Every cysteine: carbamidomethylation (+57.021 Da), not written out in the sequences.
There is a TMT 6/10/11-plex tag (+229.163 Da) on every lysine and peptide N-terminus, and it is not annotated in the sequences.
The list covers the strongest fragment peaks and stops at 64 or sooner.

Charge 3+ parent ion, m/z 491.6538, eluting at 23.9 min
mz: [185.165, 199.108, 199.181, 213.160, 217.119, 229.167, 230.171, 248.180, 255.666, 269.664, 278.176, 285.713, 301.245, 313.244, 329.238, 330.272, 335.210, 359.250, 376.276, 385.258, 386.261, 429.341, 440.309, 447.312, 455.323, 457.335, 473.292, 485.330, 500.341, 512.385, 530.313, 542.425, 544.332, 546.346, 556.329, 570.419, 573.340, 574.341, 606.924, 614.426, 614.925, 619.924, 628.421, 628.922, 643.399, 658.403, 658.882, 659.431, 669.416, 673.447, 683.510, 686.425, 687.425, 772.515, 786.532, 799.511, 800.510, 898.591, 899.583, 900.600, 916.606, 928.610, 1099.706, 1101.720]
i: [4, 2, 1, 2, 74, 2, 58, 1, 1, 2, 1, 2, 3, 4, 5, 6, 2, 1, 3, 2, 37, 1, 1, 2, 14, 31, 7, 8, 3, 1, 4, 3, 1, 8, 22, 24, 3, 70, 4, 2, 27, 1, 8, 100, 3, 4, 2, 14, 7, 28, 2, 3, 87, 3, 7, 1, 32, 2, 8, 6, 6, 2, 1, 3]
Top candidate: VGSTLIVKPT - 99%
Elemental formula: C62[13C]8H123N13[15N]2O18 | Theoretical neutral mass: 1471.9380 Da | Matched intensity: 81% | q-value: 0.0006 | Order not fixed by the main ion series: P9-T10
Fragment ions: 628.922: b8++, 687.425: b5, 217.119: y2, 574.341: b4, 230.171: tag ion, 386.261: b2, 800.510: b6, 457.335: int VK, 673.447: y4, 570.419: int IVK, 556.329: b4-H2O, 659.431: a5, 546.346: a4, 899.583: b7, 473.292: b3, 786.532: y5, 669.416: b5-H2O, 329.238: b1, 185.165: int IV-CO, 772.515: a6, 301.245: a1, 213.160: int IV, 199.108: y2-H2O, 385.258: y5-NH3++, 429.341: int VK-CO

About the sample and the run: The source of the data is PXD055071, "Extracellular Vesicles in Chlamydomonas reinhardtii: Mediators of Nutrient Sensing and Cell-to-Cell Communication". Sample species: Chlamydomonas reinhardtii. Conditions of this sample: material: extracellular vesicles from culture medium. Proteolytic enzyme: trypsin. MS instrument: Orbitrap Fusion | fragmentation: HCD.